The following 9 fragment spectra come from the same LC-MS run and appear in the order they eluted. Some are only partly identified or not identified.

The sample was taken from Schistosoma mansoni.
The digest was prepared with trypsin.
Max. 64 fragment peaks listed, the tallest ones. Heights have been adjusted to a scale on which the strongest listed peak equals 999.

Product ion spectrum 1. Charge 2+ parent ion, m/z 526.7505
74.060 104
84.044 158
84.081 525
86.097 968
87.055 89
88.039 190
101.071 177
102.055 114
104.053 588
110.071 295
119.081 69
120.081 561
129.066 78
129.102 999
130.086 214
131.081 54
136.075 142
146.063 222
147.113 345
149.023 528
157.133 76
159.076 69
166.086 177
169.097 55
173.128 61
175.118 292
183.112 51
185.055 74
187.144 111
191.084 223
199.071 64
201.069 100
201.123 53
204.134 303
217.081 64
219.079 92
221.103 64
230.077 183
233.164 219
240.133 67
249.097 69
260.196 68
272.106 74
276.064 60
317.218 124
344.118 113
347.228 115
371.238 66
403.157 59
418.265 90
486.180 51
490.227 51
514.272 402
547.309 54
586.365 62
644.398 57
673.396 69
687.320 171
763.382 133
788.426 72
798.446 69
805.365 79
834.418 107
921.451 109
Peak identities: {"y1 +K": 147.11, "y2 +I": 260.20, "y3 +S": 347.23, "y4 +A": 418.27, "y5 +E": 547.31, "y7 +SE": 763.38, "y8 +A": 834.42, "y9 +S": 921.45, "b2 +MS": 219.08, "y1-H2O": 129.10, "y1-NH3": 130.09, "b2-H2O": 201.07, "b3-H2O": 272.11, "a2": 191.08, "imm. E-H2O": 84.04, "imm. K-NH3": 84.08, "imm. L/I": 86.10, "imm. E": 102.06, "imm. M": 104.05}
Matches:
  MSASEEASIK 99%
Modified residues: none; Share of listed intensity explained: 46%; Backbone bonds with an ion: 8 of 9; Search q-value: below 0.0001

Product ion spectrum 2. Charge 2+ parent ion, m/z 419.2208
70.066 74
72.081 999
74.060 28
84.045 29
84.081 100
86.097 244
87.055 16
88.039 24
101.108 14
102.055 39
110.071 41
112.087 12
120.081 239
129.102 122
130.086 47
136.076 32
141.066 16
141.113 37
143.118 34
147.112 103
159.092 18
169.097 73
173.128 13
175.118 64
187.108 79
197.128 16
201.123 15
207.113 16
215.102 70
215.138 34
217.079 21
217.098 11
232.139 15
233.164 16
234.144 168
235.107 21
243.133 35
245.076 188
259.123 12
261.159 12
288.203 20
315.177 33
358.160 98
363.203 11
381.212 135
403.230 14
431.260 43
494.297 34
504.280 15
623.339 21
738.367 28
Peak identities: {"y1 +K": 147.11, "y2 +S": 234.14, "y3 +F": 381.21, "y4 +L": 494.30, "y5 +E": 623.34, "y6 +D": 738.37, "b2 +VD": 215.10, "y1-H2O": 129.10, "y1-NH3": 130.09, "y3-H2O": 363.20, "a2": 187.11, "internal-FS-CO": 207.11, "internal-EL-CO": 215.14, "internal-DE-CO": 217.08, "internal-FS-H2O": 217.10, "internal-LF-CO": 233.16, "internal-FS": 235.11, "internal-EL": 243.13, "internal-DE": 245.08, "internal-LF": 261.16, "internal-DEL": 358.16, "imm. V": 72.08, "imm. E-H2O": 84.05, "imm. K-NH3": 84.08, "imm. L/I": 86.10, "imm. D": 88.04, "imm. K": 101.11, "imm. E": 102.06, "imm. F": 120.08}
Matches:
  VDELFSK 99%
Modified residues: none; Share of listed intensity explained: 82%; Backbone bonds with an ion: 6 of 6; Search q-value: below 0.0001

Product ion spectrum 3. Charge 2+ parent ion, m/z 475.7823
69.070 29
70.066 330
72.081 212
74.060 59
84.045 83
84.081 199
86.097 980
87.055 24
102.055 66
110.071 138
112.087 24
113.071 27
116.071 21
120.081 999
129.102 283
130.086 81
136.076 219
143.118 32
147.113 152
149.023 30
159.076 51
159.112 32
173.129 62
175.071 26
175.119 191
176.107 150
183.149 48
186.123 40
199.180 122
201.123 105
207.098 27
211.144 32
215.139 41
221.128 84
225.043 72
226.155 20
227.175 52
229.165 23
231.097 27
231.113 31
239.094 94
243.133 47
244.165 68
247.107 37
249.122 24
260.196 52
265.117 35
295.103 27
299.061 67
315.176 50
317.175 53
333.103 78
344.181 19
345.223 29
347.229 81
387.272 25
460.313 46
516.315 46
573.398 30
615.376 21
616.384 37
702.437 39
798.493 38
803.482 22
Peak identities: {"y1 +K": 147.11, "y2 +L": 260.20, "y3 +S": 347.23, "y4 +L": 460.31, "y5 +I": 573.40, "y6 +E": 702.44, "y7 +T": 803.48, "b2 +FT": 249.12, "y1-H2O": 129.10, "y1-NH3": 130.09, "b2-H2O": 231.11, "a2": 221.13, "internal-LS-CO": 173.13, "internal-IL-CO": 199.18, "internal-LS": 201.12, "internal-EI-CO": 215.14, "internal-IL": 227.18, "internal-TE": 231.10, "internal-EI": 243.13, "internal-TEI": 344.18, "imm. T": 74.06, "imm. E-H2O": 84.05, "imm. K-NH3": 84.08, "imm. L/I": 86.10, "imm. E": 102.06, "imm. F": 120.08}
Matches:
  FTEILSLK 99%
Modified residues: none; Share of listed intensity explained: 60%; Backbone bonds with an ion: 7 of 7; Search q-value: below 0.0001

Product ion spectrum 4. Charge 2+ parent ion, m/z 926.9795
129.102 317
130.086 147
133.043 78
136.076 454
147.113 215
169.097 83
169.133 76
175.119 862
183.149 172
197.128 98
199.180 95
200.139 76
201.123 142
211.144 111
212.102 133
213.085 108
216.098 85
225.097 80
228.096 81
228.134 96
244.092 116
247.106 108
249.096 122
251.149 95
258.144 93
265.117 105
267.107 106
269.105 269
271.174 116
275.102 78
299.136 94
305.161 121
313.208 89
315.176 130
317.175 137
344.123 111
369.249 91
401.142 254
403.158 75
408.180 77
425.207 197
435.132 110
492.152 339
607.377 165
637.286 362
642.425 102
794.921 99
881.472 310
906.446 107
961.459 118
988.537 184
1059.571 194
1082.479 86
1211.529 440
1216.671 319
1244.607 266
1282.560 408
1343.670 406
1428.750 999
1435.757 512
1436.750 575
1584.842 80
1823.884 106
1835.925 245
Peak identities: {"y1 +R": 175.12, "y6": 642.43, "y11": 1216.67, "y13 +PD": 1428.75, "y14 +R": 1584.84, "b2 +MH": 269.11, "b3 +R": 425.21, "b5 +PD": 637.29, "b9": 1082.48, "b10 +E": 1211.53, "b11 +A": 1282.56, "y2-NH3": 271.17, "b3-NH3": 408.18}
Matches:
  MHRPDMTVNEAVALLR 90%
Modified residues: none; Share of listed intensity explained: 34%; Backbone bonds with an ion: 7 of 15; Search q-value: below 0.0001

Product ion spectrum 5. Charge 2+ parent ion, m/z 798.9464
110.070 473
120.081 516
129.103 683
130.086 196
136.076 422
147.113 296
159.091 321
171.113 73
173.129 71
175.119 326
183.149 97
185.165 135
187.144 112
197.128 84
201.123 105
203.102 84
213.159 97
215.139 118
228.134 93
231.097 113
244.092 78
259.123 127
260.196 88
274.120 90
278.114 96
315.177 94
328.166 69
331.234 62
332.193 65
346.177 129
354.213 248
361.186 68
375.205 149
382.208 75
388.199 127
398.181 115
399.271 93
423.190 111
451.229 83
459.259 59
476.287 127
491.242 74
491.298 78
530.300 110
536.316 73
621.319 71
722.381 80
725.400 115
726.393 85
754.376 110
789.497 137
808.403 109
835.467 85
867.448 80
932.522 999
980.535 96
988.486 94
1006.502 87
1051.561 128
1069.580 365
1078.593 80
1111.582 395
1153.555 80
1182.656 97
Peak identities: {"y1 +K": 147.11, "y2 +I": 260.20, "y3 +A": 331.23, "y7": 789.50, "y10 +SAM": 1078.59, "b7": 808.40, "b9 +PT": 1006.50, "b10 +F": 1153.56, "y1-H2O": 129.10, "y1-NH3": 130.09, "y13-NH3(2+)": 726.39, "b3-H2O": 388.20, "b9-H2O": 988.49, "internal-PTF-H2O": 328.17, "internal-PTF": 346.18, "internal-PTFI": 459.26, "internal-PTFIA": 530.30, "imm. F": 120.08, "imm. Y": 136.08}
Matches:
  KYNISAMPTFIAIK 99%
Modified residues: none; Share of listed intensity explained: 34%; Backbone bonds with an ion: 7 of 13; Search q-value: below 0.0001

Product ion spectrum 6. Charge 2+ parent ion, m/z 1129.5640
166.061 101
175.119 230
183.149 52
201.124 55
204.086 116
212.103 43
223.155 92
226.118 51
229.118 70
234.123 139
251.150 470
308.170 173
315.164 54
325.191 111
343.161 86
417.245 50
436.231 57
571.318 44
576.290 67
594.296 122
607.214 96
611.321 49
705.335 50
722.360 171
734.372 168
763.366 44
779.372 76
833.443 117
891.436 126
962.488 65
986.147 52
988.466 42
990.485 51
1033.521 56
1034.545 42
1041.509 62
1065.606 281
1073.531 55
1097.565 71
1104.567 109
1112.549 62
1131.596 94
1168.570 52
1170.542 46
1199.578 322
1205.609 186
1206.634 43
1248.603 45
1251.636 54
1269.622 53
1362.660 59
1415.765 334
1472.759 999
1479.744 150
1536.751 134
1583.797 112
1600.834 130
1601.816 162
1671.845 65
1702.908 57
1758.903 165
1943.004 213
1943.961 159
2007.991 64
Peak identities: {"y1 +R": 175.12, "y3 +LE": 417.25, "y10": 1168.57, "y11 +T": 1269.62, "y13 +PL": 1479.74, "y14 +G": 1536.75, "y19": 2007.99, "b2 +LH": 251.15, "b3 +G": 308.17, "b4 +Q": 436.23, "b6 +SA": 594.30, "b7 +Q": 722.36, "b8 +G": 779.37, "y5-CH4SO": 571.32, "y8-CH4SO": 962.49, "y10-CH4SO": 1104.57, "y11-CH4SO": 1205.61, "y15-CH4SO": 1600.83, "y17-CH4SO": 1758.90, "b6-H2O": 576.29, "b7-NH3": 705.34, "b11-NH3": 1073.53, "b20-H2O(2+)": 1033.52, "a2": 223.16, "precursor-CH4SO(2+)": 1097.57}
Matches:
  LHGQSAQGPLTAAEVYAM[Oxidation]LER 99%
Modified residues: oxidation on M18; Share of listed intensity explained: 37%; Backbone bonds with an ion: 10 of 20; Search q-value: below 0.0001

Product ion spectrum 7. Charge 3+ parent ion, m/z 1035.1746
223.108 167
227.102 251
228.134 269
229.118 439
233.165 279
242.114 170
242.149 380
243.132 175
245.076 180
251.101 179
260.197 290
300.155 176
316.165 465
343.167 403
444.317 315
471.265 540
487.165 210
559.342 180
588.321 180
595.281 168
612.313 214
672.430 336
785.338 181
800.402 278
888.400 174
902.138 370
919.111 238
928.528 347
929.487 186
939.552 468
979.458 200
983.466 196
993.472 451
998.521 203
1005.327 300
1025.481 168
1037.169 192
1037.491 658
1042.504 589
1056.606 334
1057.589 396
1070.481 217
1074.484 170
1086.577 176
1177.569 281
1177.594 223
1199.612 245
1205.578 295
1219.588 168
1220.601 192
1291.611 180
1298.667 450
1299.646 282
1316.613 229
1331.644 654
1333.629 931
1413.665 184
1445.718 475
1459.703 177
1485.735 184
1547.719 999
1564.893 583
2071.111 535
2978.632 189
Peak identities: {"y8": 1025.48, "y12": 1459.70, "y18(2+)": 1042.50, "b10": 1220.60, "b17(2+)": 983.47}
Matches:
  HHDRHHLSLSSSHIHPSISSRPMYER 60%
Further peaks fit a co-eluting peptide: RGEKPTMQNYQVDLNDC[Carbamidomethyl]GPMVLDALIK, charge 3, m/z 1035.84; its peaks: y2 260.20, y4 444.32, b4 471.27, y5 559.34, y6 672.43, b7 800.40, y10 1056.61, b11 1333.63, b13 1547.72

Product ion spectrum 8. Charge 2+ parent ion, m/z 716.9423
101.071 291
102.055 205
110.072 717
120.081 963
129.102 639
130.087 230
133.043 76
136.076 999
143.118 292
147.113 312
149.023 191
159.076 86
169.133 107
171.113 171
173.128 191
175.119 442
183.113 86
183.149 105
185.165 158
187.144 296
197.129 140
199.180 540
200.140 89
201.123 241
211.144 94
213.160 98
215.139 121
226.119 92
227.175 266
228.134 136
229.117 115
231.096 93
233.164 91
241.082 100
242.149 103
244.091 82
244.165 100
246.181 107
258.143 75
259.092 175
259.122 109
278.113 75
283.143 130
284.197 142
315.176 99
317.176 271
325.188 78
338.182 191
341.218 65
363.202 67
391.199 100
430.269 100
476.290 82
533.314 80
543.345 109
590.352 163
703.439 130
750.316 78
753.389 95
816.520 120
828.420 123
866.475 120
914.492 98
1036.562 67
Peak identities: {"y1 +K": 147.11, "y2 +V": 246.18, "y6": 590.35, "y7 +I": 703.44, "y8 +I": 816.52, "b2 +LL": 227.18, "b3 +G": 284.20, "y1-H2O": 129.10, "y1-NH3": 130.09, "a2": 199.18, "internal-IGS": 258.14, "internal-GYG": 278.11, "internal-LGYG": 391.20, "imm. Y": 136.08}
Matches:
  LLGYGIIIGSSLVK 99%
Modified residues: none; Share of listed intensity explained: 32%; Backbone bonds with an ion: 7 of 13; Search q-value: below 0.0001

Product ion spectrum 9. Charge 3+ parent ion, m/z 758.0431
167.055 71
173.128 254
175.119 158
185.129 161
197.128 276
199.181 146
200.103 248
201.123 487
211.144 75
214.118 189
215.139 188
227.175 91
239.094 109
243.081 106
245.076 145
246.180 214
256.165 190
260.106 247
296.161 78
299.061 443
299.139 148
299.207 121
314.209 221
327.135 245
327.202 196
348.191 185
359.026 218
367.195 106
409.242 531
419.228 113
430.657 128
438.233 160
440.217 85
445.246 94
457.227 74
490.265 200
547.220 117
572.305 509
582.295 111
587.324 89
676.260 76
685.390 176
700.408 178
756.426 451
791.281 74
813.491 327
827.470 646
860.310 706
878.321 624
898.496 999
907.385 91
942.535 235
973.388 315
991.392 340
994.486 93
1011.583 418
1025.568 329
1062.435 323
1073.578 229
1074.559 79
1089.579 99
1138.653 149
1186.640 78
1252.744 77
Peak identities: {"y2 +VK": 246.18, "y3 +Y": 409.24, "y4 +Y": 572.31, "y5 +L": 685.39, "y6 +A": 756.43, "y7 +A": 827.47, "y8 +A": 898.50, "y9 +L": 1011.58, "b2 +MQ": 260.11, "b5 +TAD": 547.22, "b6 +E": 676.26, "b7 +D": 791.28, "b8 +S": 878.32, "b9 +L": 991.39, "b10 +A": 1062.44, "b2-NH3": 243.08, "b8-H2O": 860.31, "b9-H2O": 973.39, "internal-SL-CO": 173.13, "internal-LA": 185.13, "internal-AQ": 200.10, "internal-SL": 201.12, "internal-AAA": 214.12, "internal-DE": 245.08, "internal-LAA": 256.17, "internal-YY-CO": 299.14, "internal-YY": 327.14, "internal-LAAA": 327.20, "internal-ALY": 348.19, "internal-AALY": 419.23, "internal-LYY": 440.22}
Matches:
  MQTADEDSLAAQLAAALYYVK 99%
Modified residues: none; Share of listed intensity explained: 65%; Backbone bonds with an ion: 15 of 20; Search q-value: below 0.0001